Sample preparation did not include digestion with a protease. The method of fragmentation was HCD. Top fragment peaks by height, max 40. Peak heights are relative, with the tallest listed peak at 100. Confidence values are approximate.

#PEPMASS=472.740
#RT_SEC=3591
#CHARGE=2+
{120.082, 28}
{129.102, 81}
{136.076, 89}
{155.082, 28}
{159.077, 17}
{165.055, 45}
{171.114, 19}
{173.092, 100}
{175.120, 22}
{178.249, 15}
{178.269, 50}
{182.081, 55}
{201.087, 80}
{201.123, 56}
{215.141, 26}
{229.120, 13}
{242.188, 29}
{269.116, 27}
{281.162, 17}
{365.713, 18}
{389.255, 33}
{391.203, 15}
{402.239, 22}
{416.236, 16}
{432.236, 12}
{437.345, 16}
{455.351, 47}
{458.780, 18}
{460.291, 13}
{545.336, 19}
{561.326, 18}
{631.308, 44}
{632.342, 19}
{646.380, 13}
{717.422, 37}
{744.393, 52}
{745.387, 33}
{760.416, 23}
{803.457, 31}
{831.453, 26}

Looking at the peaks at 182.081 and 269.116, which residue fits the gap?
The two peaks differ by 87.035; this matches serine (S), residue mass 87.032.

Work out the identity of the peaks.
182.081 y1, 269.116 y2, 631.308 y5, 744.393 y6, 201.087 b2, 745.387 b7-18, 173.092 a2, 389.255 internal IKF, 120.082 immonium F, 136.076 immonium Y

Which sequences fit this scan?
1) AEIKFSSY: 0.98

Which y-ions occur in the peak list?
y1, y2, y5 and y6.

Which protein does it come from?
Prostaglandin E synthase 2 (PTGES2, Q9H7Z7), residues 138 to 145.

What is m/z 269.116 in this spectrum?
You are looking at y2 at m/z 269.116, which corresponds to the last 2 residues (SY), charge 1+.

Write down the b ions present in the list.
b2.